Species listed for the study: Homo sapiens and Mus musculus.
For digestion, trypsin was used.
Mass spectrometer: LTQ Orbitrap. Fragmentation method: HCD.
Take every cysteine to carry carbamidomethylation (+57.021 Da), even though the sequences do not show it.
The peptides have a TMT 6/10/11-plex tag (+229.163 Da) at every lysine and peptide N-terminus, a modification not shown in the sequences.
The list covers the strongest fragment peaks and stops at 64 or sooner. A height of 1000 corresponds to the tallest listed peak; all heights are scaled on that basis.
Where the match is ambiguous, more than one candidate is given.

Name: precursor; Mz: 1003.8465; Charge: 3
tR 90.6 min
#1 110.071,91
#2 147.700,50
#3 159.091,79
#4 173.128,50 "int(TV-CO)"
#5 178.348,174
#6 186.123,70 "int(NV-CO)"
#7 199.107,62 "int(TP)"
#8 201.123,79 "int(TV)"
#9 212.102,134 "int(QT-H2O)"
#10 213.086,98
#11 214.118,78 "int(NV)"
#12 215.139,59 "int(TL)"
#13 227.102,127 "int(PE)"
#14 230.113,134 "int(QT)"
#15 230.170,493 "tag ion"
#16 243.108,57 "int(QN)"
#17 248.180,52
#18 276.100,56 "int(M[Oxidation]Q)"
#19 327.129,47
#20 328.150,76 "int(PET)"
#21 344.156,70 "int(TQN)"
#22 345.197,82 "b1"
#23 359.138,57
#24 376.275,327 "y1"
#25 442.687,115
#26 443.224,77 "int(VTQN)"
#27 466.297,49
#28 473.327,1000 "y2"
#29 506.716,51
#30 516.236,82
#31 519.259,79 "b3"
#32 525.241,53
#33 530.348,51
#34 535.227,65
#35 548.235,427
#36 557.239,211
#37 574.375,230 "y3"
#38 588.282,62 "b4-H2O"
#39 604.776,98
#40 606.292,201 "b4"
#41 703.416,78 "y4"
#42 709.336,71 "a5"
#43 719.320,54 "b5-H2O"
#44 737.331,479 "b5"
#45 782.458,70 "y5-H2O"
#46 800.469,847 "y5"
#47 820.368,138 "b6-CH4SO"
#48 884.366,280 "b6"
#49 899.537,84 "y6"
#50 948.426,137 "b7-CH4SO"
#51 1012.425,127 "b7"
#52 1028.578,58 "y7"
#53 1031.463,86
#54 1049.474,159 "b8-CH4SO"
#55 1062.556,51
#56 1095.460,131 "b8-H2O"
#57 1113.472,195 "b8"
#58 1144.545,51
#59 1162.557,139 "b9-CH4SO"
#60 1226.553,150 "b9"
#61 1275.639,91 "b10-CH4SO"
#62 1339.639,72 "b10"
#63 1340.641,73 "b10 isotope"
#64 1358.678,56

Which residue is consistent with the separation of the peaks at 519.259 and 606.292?
Between the peaks lies a gap of 87.033, matching serine (S), for which the residue mass is 87.032.

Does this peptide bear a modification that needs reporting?
Yes, it bears oxidation on M6.

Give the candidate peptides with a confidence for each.
DSSSMM[Oxidation]QTLLTVTQNVEVPETPK
Posterior probability: 90%